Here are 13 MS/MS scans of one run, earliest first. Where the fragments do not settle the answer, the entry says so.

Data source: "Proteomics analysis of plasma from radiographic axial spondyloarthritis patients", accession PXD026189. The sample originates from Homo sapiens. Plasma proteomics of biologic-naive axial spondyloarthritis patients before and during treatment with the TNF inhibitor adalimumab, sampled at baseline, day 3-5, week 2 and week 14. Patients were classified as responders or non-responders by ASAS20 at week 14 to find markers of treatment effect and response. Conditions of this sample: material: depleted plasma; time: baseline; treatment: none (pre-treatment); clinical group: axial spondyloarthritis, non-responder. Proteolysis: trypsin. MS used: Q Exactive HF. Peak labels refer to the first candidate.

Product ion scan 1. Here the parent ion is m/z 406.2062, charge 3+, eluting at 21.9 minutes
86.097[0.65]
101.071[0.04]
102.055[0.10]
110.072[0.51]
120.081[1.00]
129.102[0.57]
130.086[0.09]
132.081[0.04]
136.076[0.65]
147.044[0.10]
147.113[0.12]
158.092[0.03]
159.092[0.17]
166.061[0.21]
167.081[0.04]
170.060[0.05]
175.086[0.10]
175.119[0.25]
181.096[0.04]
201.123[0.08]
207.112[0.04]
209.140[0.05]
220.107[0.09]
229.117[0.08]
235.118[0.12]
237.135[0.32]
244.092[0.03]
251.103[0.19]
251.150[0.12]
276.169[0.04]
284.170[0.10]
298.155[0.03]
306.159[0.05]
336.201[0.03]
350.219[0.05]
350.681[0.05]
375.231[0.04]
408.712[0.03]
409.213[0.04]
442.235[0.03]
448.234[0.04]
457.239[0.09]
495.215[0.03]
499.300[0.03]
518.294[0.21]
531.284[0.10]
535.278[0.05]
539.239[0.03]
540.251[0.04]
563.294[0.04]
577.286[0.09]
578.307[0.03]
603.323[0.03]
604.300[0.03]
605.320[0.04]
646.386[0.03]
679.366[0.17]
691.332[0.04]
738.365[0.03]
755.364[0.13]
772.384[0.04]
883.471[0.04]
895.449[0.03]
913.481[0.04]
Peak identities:
86.10,imm(L/I)
110.07,imm(H)
120.08,imm(F)
129.10,y1-H2O
130.09,y1-NH3
147.11,y1
159.09,imm(W)
207.11,y3 2+
284.17,y2
306.16,a2
442.24,y7 2+
535.28,y8 2+
577.29,b4
691.33,b5
755.36,y6
883.47,y7
Interpretation: FWKDNLQ[Deamidated]HK - good
Monoisotopic mass: 1215.6037 Da
Mass error: -5.7 ppm
Stretches of unproven order: none

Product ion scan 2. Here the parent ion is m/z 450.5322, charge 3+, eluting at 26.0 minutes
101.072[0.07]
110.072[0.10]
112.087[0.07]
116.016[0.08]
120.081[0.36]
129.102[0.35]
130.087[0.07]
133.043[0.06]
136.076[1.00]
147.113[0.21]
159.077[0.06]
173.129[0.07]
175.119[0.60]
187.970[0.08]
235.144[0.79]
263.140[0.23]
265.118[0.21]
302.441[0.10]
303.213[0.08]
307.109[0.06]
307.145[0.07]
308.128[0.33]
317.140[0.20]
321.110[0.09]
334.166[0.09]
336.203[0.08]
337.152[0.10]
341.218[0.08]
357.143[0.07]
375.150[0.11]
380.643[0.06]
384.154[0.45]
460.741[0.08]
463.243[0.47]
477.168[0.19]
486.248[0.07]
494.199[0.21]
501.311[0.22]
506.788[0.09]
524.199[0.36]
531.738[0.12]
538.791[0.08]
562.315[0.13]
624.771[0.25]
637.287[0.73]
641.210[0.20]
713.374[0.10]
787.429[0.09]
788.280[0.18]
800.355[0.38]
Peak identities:
112.09,imm(R-NH3)
120.08,imm(F)
133.04,imm(C(cam))
159.08,b2
175.12,y1
303.21,y2
357.14,b4-H2O
375.15,b4
463.24,y3
531.74,y8 2+
562.32,y4
624.77,y10 2+
641.21,b6
788.28,b7
Interpretation: TGESVEFVC[Carbamidomethyl]KR + a calcium ion in place of two protons (+37.947 Da) (site open) - good

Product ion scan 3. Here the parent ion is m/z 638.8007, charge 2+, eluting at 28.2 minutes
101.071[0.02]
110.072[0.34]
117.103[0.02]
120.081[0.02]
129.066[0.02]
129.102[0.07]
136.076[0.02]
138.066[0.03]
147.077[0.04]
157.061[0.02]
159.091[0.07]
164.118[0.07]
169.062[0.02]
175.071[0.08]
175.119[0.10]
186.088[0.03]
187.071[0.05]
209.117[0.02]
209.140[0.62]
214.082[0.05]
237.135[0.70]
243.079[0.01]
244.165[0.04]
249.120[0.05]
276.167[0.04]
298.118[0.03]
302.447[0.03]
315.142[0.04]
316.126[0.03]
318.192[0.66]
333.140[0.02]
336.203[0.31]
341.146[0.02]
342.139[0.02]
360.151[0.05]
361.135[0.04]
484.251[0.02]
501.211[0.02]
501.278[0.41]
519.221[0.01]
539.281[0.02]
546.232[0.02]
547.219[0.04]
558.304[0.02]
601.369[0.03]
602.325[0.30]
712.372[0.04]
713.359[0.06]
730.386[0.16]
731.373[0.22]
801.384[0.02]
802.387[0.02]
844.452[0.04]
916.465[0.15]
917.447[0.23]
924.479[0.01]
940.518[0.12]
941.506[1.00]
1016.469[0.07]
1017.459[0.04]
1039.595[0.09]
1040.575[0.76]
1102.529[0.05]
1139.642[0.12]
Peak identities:
101.07,imm(Q)
147.08,a2
157.06,b2-H2O
159.09,imm(W)
175.07,b2
175.12,y1
214.08,b3-H2O
276.17,y2
342.14,b4-H2O
360.15,b4
484.25,y5-NH3
501.21,int. GQWQ[Deamidated]
501.28,y5
546.23,b5
602.33,y6
713.36,y7-H2O
731.37,y7
917.45,y8
1102.53,y10
Interpretation: SSGQWQ[Deamidated]TPGATR - tentative; or SSGQ[Deamidated]WQTPGATR - speculative
The doubt is over which residue is modified.

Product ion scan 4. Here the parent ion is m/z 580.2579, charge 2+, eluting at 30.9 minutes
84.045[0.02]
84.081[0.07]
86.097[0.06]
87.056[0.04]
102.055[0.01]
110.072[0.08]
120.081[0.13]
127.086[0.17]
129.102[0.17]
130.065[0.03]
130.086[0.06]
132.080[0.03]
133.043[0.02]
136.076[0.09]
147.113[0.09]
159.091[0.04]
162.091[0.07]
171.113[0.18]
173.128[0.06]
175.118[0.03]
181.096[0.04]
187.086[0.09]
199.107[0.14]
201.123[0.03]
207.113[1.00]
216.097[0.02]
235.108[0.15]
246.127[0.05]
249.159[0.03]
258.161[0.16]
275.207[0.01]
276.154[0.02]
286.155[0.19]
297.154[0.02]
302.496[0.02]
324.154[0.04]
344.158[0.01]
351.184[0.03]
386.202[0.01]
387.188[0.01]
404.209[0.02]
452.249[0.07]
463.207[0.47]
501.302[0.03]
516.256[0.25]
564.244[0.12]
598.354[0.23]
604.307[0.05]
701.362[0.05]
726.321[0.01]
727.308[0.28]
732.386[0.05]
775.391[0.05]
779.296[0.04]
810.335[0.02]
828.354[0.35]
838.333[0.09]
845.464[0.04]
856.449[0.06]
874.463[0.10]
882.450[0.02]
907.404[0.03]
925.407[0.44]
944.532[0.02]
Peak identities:
84.05,imm(Q-NH3)
84.08,imm(K-NH3)
120.08,imm(F)
129.10,y1-H2O
130.09,y1-NH3
133.04,imm(C(cam))
136.08,imm(Y)
147.11,y1
171.11,int. PT-CO
181.10,int. PT-H2O
199.11,int. PT
207.11,a2
235.11,b2
276.15,y2
386.20,y3-H2O
387.19,y3-NH3
404.21,y3
463.21,y7 2+
564.24,y4
727.31,y5
828.35,y6
907.40,y7-H2O
925.41,y7
Interpretation: SFPTYC[Carbamidomethyl]QQ[Deamidated]K - firm
Monoisotopic mass: 1158.5016 Da
Mass error: -0.3 ppm
Stretches of unproven order: S1-F2

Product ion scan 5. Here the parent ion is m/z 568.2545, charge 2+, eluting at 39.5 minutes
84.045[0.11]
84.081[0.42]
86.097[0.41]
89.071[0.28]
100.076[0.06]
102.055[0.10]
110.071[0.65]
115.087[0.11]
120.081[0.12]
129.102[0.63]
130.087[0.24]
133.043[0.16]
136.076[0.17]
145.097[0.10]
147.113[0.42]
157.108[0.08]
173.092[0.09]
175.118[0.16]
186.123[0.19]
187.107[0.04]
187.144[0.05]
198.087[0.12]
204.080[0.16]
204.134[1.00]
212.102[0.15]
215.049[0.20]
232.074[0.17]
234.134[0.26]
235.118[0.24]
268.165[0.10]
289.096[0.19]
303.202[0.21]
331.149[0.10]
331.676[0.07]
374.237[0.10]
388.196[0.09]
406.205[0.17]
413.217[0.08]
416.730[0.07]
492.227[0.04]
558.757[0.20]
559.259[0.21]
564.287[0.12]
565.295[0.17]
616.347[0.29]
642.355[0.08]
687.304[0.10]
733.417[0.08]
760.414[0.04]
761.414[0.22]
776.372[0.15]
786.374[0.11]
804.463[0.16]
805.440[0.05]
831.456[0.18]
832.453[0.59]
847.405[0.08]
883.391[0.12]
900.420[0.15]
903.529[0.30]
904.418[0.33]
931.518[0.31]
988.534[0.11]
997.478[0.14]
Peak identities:
84.08,imm(K-NH3)
86.10,imm(L/I)
129.10,y1-H2O
130.09,y1-NH3
133.04,imm(C(cam))
147.11,y1
186.12,y2-H2O
187.11,y2-NH3
204.08,a2
204.13,y2
232.07,b2
289.10,b3
388.20,y3-H2O
406.21,y3
413.22,int. PLW[Oxidation]
616.35,y5
776.37,y6
847.41,y7
904.42,y8
Interpretation: AC[Carbamidomethyl]GAC[Carbamidomethyl]PLW[Oxidation]GK - fair

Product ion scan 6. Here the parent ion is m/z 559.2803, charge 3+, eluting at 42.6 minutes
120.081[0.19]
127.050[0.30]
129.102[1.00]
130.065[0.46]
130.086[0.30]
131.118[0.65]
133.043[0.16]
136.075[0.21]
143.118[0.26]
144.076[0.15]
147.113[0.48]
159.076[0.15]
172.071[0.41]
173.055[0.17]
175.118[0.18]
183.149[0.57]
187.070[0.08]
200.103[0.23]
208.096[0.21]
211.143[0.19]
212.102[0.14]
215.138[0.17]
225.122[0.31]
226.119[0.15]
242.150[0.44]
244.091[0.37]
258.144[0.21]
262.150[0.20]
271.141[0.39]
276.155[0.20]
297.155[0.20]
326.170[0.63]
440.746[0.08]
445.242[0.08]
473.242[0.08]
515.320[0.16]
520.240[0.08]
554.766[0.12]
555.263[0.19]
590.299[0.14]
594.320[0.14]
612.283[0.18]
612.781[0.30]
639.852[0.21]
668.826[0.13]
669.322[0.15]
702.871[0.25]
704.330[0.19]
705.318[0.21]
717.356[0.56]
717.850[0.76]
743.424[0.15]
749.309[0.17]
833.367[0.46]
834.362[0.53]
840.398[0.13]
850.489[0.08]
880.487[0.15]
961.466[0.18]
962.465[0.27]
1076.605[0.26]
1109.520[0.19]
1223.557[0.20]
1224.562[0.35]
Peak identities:
120.08,imm(F)
175.12,y1
225.12,b2-NH3
242.15,b2
262.15,y2
326.17,int. PLD
473.24,int. PLDF
520.24,y4
555.26,y9 2+
612.78,y10 2+
669.32,y11 2+
705.32,y6
717.85,y12 2+
834.36,y7
962.47,y8
1109.52,y9
1224.56,y10
Interpretation: LQPLDFKENAEQ[Deamidated]SR - fair; or LQPLDFKEN[Deamidated]AEQSR - speculative
The doubt is over which residue is modified.

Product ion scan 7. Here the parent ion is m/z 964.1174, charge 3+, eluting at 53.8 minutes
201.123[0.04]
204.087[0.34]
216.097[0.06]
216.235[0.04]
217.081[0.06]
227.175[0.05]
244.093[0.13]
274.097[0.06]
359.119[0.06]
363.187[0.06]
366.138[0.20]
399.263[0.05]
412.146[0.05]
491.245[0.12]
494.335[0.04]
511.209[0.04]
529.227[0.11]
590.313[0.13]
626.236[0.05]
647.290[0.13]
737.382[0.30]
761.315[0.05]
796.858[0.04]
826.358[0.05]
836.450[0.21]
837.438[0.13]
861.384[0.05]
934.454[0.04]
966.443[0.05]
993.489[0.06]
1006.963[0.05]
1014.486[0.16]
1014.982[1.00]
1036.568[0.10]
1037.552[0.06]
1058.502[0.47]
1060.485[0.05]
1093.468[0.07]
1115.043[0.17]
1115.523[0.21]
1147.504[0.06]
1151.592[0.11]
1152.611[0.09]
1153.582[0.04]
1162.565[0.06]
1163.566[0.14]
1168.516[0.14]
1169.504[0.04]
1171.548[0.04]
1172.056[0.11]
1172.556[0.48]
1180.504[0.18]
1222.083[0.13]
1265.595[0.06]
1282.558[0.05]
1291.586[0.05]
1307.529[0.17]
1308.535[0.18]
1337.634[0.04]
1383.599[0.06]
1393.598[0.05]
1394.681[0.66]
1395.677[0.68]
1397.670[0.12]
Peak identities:
217.08,b2
529.23,b6-H2O
796.86,y13 2+
861.38,y14 2+
966.44,y16 2+
993.49,y8
1014.98,y17 2+
1058.50,y18 2+
1115.04,y19 2+
1163.57,y20-H2O 2+
1172.56,y20 2+
1222.08,y21 2+
1265.60,y22 2+
1337.63,y24 2+
Interpretation: SEGSSVN[Deamidated]LSPPLEQC[Carbamidomethyl]VPDRGQ[Deamidated]QYQGR - speculative; or SEGSSVN[Deamidated]LSPPLEQC[Carbamidomethyl]VPDRGQQYQ[Deamidated]GR - speculative; or SEGSSVN[Deamidated]LSPPLEQC[Carbamidomethyl]VPDRGQQ[Deamidated]YQGR - speculative
The doubt is over which residue is modified.

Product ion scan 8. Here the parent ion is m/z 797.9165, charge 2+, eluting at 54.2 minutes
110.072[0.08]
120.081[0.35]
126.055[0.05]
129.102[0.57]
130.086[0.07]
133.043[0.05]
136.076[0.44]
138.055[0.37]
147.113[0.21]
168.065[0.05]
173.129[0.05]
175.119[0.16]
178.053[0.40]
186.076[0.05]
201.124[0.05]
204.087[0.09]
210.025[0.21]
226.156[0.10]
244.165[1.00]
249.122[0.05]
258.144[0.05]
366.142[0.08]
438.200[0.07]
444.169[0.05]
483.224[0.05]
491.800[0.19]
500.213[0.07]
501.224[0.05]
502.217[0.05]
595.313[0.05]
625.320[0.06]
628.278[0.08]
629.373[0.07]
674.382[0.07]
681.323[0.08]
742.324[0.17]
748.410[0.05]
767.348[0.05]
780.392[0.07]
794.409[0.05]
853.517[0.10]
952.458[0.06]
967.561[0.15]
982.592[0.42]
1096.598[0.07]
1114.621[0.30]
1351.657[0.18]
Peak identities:
129.10,y1-H2O
130.09,y1-NH3
133.04,a1
147.11,y1
226.16,y2-H2O
244.17,y2
483.22,int. Q[Ammonia-loss]KEN
628.28,b5
742.32,b6
853.52,y8
952.46,b8
967.56,y9
1096.60,y10
1351.66,b12
Interpretation: C[Carbamidomethyl]VQ[Ammonia-loss]KENPLTQAVPK - tentative

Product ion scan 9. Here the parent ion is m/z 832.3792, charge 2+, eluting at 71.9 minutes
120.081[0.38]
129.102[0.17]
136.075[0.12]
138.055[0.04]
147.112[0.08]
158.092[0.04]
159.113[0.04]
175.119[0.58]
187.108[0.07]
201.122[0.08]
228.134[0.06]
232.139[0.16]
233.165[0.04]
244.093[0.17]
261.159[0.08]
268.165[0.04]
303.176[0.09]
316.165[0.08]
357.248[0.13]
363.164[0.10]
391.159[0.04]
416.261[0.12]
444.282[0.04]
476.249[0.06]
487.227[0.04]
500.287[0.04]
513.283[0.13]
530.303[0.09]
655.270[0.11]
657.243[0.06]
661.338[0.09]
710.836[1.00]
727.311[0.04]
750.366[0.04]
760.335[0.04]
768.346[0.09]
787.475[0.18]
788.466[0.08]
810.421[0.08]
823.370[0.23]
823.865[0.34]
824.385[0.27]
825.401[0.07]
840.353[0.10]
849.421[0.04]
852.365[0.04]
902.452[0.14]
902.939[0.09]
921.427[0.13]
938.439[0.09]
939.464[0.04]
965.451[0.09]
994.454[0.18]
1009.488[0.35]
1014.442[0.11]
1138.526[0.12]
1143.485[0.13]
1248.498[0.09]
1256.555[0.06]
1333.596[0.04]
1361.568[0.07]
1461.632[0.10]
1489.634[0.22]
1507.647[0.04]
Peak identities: nothing assigned
Interpretation: unassigned

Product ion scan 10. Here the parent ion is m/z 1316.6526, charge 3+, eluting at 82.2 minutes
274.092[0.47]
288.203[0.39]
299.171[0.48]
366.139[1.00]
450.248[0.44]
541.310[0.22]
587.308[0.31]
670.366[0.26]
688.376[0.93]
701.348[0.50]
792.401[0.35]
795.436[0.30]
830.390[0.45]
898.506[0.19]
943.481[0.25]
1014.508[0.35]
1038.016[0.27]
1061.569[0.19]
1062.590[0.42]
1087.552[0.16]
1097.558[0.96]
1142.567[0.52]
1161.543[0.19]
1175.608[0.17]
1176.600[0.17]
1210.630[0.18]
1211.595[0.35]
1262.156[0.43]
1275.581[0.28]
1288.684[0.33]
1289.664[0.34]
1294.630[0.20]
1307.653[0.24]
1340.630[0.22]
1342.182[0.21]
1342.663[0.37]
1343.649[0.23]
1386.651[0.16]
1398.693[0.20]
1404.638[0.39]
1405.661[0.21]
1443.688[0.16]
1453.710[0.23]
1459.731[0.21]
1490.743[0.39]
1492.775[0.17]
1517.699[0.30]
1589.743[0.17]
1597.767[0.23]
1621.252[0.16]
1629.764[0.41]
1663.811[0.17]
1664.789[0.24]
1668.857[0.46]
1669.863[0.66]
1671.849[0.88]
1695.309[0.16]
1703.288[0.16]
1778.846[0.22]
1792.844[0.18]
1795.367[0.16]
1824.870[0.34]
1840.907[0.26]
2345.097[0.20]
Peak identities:
299.17,b3
450.25,y4
541.31,b6
587.31,y5
670.37,b7-H2O
688.38,b7
701.35,y6
830.39,y7
898.51,b9
943.48,y8
1014.51,y9
1061.57,b10
1161.54,y10
1175.61,b11
1211.60,y11-CH4SO
1275.58,y11
1288.68,b12
1340.63,y12-CH4SO
1404.64,y12
1453.71,y13-CH4SO
1492.78,b14
1517.70,y13
1597.77,y28-CH4SO 2+
1621.25,y28-NH3 2+
1629.76,y28 2+
1664.79,y14
1703.29,y29 2+
1778.85,y15
Interpretation: NAIGGKFPLYNLGFGNNLNYNFLENM[Oxidation]ALENHGFAR as its M+2 isotope - good
Monoisotopic mass: 3944.9057 Da
Stretches of unproven order: N1-I3, G4-K6, P8-L9, G13-F14, G15-Y20, G32-R35

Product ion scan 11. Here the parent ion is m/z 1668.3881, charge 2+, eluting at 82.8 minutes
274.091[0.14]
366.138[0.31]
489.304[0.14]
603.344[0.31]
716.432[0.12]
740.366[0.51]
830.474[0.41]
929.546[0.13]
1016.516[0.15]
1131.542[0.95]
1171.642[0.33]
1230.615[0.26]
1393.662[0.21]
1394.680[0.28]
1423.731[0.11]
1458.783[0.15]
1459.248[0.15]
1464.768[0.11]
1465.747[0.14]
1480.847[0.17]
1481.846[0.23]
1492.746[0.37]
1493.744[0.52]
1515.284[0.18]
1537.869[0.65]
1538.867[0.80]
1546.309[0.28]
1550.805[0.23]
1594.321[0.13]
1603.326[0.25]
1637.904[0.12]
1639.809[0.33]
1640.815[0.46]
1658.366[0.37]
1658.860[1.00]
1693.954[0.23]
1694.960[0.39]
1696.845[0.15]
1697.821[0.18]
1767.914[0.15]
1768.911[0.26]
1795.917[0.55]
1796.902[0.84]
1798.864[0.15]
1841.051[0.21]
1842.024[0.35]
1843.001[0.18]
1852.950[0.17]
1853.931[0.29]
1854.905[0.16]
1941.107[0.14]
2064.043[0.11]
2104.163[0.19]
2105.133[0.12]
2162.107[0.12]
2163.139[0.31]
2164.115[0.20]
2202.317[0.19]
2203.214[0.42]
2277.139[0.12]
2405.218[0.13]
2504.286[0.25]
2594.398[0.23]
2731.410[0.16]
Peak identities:
489.30,y5
603.34,y6
716.43,y7
740.37,b6
830.47,y8
929.55,y9
1016.52,b8
1131.54,b9
1230.62,b10
1393.66,b11
1481.85,y14
1492.75,b12
1493.74,b12 isotope
1515.28,b27 2+
1538.87,y15
1546.31,y28 2+
1550.81,b28 2+
1594.32,b29 2+
1603.33,y29 2+
1637.90,y16
1639.81,b13
1640.82,b13 isotope
1658.37,precursor-H2O 2+
1658.86,precursor-NH3 2+
1694.96,y17
1696.85,b14
1767.91,a15
1768.91,a15 isotope
1795.92,b15
1842.02,y18
1852.95,b16
1941.11,y19
2104.16,y20
2162.11,b19
2203.21,y21
2277.14,b20
2405.22,b21
2504.29,b22
2594.40,y24
2731.41,b24
Interpretation: KNPREDYLDVYVFGVGPLVN[Deamidated]QVNINALASK as its M+2 isotope - fair; or KNPREDYLDVYVFGVGPLVNQ[Deamidated]VNINALASK as its M+2 isotope - speculative

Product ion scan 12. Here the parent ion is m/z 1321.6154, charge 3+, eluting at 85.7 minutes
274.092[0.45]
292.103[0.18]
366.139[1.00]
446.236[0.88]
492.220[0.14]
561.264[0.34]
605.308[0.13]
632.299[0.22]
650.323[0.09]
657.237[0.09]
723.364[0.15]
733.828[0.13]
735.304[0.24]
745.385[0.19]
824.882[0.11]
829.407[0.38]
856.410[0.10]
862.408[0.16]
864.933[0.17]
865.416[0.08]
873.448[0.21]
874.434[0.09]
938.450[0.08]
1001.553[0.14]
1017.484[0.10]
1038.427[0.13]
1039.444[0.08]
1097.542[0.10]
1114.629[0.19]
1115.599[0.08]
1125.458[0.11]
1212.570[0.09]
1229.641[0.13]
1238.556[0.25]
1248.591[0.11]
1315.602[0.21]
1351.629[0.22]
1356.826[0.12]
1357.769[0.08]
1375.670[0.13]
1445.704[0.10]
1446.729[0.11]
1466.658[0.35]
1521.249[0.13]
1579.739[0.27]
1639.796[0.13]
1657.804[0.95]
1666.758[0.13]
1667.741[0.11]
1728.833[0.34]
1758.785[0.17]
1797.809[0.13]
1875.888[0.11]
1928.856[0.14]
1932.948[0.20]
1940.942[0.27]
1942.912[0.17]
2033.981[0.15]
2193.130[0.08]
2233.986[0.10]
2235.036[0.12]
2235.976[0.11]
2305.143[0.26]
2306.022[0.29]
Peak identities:
446.24,y4
492.22,b4
561.26,y5
632.30,y6
723.36,y13 2+
733.83,b13 2+
735.30,b6
745.39,y7
824.88,b15-H2O 2+
829.41,y15 2+
856.41,y8-NH3
864.93,y16 2+
873.45,y8
938.45,y17 2+
1001.55,y9
1017.48,y19 2+
1038.43,b9
1114.63,y10
1125.46,b10
1229.64,y11
1238.56,b11
1248.59,y23 2+
1315.60,precursor-NH3 3+
1351.63,b12
1445.70,y13
1466.66,b13
1579.74,b14
1639.80,y15-H2O
1657.80,y15
1666.76,b15
1728.83,y16
1758.79,b32 2+
1797.81,b16
1875.89,y17
1928.86,b17
1932.95,y18
2033.98,y19
2233.99,b20
Interpretation: YRGDQDATMSILDISMMTGFAPDTDDLKQLAN[Deamidated]GVDR as its M+1 isotope - good
Monoisotopic mass: 3960.8180 Da
Stretches of unproven order: Y1-D4, Q5-D6, A7-M9, P22-D23, T24-D25, G33-R36

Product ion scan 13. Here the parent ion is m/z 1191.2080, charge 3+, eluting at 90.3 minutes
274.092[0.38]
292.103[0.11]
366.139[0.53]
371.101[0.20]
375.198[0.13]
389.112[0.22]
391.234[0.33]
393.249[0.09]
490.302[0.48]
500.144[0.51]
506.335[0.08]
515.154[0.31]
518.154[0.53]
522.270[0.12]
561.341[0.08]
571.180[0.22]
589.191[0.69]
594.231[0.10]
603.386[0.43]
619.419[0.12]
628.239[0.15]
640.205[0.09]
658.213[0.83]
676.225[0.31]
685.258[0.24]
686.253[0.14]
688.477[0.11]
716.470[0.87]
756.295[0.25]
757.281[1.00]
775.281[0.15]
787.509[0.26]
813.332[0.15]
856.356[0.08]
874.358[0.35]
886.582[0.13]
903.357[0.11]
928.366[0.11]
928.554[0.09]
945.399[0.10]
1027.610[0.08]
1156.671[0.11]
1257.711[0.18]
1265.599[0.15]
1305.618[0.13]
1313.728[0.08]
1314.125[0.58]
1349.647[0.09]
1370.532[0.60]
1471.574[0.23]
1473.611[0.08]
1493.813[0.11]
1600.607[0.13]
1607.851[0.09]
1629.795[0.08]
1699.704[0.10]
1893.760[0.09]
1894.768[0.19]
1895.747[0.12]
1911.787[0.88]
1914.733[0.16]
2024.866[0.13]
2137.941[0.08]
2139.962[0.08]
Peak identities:
371.10,b4-H2O
375.20,y4
389.11,b4
391.23,int. PPPV
393.25,int. PPVV
490.30,int. PPPVV
500.14,b5-H2O
506.34,int. PPVVL
518.15,b5
522.27,y5
571.18,b6-H2O
589.19,b6
603.39,int. PPPVVL
619.42,int. PPVVLL
628.24,y11-H2O 2+
658.21,b7-H2O
676.23,b7
757.28,b8-H2O
775.28,b8
813.33,y7
856.36,b9-H2O
874.36,b9
928.37,y8
945.40,b10
1265.60,y23 2+
1305.62,y24-NH3 2+
1314.13,y24 2+
1349.65,y25 2+
1370.53,y12
1471.57,y13
1600.61,y14
1699.70,y15
1893.76,y17-H2O
1894.77,y17-NH3
1911.79,y17
2024.87,y18
2137.94,y19
Interpretation: C[Pyro-carbamidomethyl]SGTEASVVAPPPVVLLPDVETPSEEDC[Carbamidomethyl]MFGNGK - fair